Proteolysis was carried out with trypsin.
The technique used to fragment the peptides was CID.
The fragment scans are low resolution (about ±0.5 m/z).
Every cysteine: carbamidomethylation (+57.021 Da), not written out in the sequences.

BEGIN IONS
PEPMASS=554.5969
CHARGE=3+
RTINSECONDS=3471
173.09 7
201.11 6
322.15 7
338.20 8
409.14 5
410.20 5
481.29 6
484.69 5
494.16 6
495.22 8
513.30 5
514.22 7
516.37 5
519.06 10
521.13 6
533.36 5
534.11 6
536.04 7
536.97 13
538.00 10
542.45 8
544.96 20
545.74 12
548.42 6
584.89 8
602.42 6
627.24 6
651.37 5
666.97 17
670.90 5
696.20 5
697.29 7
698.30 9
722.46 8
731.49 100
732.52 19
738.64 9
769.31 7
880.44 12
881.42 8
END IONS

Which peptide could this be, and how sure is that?
SLEEDVASHVTGDFR (firm, 99%)

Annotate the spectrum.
{"173.09": "a2", "201.11": "b2", "322.15": "y2", "484.69": "b9++", "494.16": "y4", "495.22": "y9++", "544.96": "y10++", "584.89": "b11++", "602.42": "y11++", "666.97": "y12++", "670.90": "b13++", "722.46": "y13-H2O++", "731.49": "y13++"}

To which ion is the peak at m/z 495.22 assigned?
For m/z 495.22, the assignment is y9++: the last 9 residues (ASHVTGDFR), charge 2+.